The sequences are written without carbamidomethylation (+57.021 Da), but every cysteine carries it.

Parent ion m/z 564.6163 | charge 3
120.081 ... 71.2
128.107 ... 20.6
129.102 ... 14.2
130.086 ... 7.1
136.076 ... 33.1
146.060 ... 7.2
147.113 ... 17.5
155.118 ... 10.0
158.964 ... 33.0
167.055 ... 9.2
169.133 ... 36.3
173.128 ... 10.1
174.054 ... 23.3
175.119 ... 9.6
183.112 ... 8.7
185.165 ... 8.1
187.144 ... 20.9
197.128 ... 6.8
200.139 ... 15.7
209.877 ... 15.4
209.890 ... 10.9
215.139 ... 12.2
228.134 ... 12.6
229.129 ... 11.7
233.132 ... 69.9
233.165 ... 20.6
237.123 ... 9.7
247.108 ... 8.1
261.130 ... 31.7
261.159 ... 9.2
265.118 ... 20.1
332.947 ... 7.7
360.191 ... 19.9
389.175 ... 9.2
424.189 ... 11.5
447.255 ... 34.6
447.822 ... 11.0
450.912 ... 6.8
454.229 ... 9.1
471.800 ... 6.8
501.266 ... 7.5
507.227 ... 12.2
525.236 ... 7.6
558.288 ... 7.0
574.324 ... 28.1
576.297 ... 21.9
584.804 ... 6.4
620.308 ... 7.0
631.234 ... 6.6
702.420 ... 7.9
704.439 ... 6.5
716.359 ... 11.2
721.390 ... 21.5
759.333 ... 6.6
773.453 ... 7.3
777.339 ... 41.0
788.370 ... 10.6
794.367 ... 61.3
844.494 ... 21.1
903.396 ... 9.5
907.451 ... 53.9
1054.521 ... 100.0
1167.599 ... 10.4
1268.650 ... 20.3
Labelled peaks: 147.113 (y1 +K), 447.255 (y4 +GKD), 576.297 (y5 +E), 794.367 (y6 +W[+31.9898]), 907.451 (y7 +I), 454.229 (y7++), 1054.521 (y8 +F), 1167.599 (y9 +I), 1268.650 (y10 +T), 716.359 (y11++ +Y), 424.189 (b3 +M[+15.9949]LY), 525.236 (b4 +T), 129.102 (y1-H2O), 130.086 (y1-NH3), 558.288 (y5-H2O), 777.339 (y6-NH3), 389.175 (y6-NH3++), 197.128 (b2-CH4SO), 360.191 (b3-CH4SO), 507.227 (b4-H2O), 574.324 (b5-CH4SO), 620.308 (b5-H2O), 721.390 (b6-CH4SO), 233.132 (a2), 187.144 (internal TI-CO), 215.139 (internal TI), 233.165 (internal IF-CO), 237.123 (internal YT-CO), 247.108 (internal YT-H2O), 261.159 (internal IF), 265.118 (internal YT), 120.081 (imm(F)), 136.076 (imm(Y))
Sequence: M[+15.9949]LYTIFIW[+31.9898]EGKDK (probable, 90%)
PTMs: oxidation on M1 and dioxidation on W8; Monoisotopic mass: 1690.8276 Da; Matched intensity: 67%; Bonds covered: 9 of 12; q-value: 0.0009; Protein: A-type ATP synthase subunit I (NCAV_0070, A0A2K5ANQ4); Species: Candidatus Nitrosocaldus; Order not fixed by the main ion series: M1-L2, G10-D12

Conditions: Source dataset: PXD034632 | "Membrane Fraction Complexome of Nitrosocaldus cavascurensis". Sample: Candidatus Nitrosocaldus cavascurensis. The sample: material: cell membrane fraction; medium: freshwater medium with 1 mM ammonium chloride and 1 mM pyruvate; setting: bioreactor batch culture at 68 °C, pH 7.0; extract: n-dodecyl-beta-D-maltoside solubilized membrane proteins, blue-native PAGE gel bands. Cleaved with trypsin. Note that the instrument was Q Exactive HF. Processing: isotope clusters collapsed and converted to charge 1; other peaks left as measured.